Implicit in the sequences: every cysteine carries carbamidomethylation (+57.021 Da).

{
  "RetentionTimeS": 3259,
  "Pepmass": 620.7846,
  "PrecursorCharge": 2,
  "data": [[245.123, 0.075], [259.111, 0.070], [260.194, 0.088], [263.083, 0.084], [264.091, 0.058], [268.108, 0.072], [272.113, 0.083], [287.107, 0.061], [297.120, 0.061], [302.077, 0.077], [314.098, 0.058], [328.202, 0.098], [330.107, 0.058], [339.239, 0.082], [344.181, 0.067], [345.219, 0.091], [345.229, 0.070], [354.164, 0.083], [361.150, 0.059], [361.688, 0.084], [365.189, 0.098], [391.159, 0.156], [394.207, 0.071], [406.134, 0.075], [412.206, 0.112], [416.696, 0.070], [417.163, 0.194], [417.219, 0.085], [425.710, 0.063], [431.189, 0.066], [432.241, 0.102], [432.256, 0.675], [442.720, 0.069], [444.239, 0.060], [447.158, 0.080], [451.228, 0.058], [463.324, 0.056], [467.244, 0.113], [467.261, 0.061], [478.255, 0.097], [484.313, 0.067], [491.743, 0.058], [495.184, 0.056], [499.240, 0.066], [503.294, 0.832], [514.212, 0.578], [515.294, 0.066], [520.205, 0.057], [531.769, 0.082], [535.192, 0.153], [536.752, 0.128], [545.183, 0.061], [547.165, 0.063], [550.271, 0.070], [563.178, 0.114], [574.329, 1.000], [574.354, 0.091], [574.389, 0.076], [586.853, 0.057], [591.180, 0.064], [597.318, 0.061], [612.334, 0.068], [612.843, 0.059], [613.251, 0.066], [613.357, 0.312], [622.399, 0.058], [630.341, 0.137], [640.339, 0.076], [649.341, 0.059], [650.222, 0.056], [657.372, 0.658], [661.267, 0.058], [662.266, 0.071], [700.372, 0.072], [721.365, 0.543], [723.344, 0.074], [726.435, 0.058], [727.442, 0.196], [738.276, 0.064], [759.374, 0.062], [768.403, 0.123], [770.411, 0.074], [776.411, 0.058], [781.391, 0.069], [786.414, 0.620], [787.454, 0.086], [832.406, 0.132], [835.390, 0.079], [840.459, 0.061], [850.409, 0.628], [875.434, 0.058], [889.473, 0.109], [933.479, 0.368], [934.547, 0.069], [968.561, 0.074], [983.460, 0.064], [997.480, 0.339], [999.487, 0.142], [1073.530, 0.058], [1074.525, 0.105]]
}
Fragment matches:
y(3) +GLR	345.229
y(4) +S	432.256
y(5) +A	503.294
y(6) +A	574.329
y(7) +M[Oxidation]	721.365
y(8) +E	850.409
y(8)²⁺	425.710
y(9) +F	997.480
y(9)²⁺	499.240
b(3) +NEF	391.159
b(4) +E	520.205
b(6) +M[Oxidation]A	738.276
y(3)-NH3	328.202
y(7)-CH4SO	657.372
y(8)-CH4SO	786.414
y(8)-H2O	832.406
y(8)-H2O²⁺	416.696
y(9)-CH4SO	933.479
y(9)-CH4SO²⁺	467.244
b(5)-NH3	650.222
Candidates:
#1 NEFEM[Oxidation]AASGLR, 99%
PTMs: oxidation on M5
Formula: C51H81N15O19S
Calculated monoisotopic mass: 1239.5554 Da
Cleavages seen: 7 of 10
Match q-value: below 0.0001
From protein: Calcium-transporting ATPase 1 (pmr1, O59868)
Observed mass: 1239.555 Da
Order taken from the database: N1-E2, G9-R11
Another precursor seems to contribute: ILKEEIPPGDE (2+, m/z 620.32): y(4) 417.163, b(4) 484.313, y(5) 514.212, b(5) 613.357, b(6) 726.435

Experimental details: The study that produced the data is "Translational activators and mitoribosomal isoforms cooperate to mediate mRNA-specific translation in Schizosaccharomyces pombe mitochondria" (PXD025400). Sample from Schizosaccharomyces pombe 927. Conditions of this sample: material: mitochondria; extract: anti-cMyc immunoprecipitate. The peptides result from digestion with trypsin. The peptides were measured on timsTOF Pro.